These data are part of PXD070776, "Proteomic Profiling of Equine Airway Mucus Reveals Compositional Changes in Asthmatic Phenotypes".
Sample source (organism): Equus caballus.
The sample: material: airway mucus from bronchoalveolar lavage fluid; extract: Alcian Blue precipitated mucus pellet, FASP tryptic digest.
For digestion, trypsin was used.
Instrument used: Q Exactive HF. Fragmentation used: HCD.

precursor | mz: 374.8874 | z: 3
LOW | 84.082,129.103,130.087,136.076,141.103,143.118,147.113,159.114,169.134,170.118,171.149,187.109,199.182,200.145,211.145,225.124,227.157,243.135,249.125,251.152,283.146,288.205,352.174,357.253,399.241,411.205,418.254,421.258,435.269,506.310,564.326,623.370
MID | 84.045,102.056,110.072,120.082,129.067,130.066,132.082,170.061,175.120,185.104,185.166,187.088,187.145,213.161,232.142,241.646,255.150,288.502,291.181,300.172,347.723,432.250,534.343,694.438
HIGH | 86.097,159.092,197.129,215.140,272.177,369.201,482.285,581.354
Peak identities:
175.120,y1
232.142,y2
369.201,y3
185.104,y3 2+
482.285,y4
241.646,y4 2+
581.354,y5
291.181,y5 2+
694.438,y6
347.723,y6 2+
243.135,b2
352.174,y3-NH3
564.326,y5-NH3
432.250,y7-NH3 2+
225.124,b2-H2O
411.205,b3-H2O
102.056,a1
215.140,a2
185.166,int LV-CO
213.161,int LV
251.152,int IH
272.177,int IW-CO
300.172,int IW
399.241,int WLV
84.045,E-H2O immonium
86.097,L/I immonium
110.072,H immonium
159.092,W immonium
Interpretation: EIWLVIHGR
How sure: confident, 99%
Formula: C53H83N15O12
Theoretical neutral mass: 1121.6346 Da
Intensity explained: 67%
Bonds covered: 7 of 8
Source protein: Cytochrome b5 (CYB5B, F7CC72)
Order not shown by the fragments: E1-I2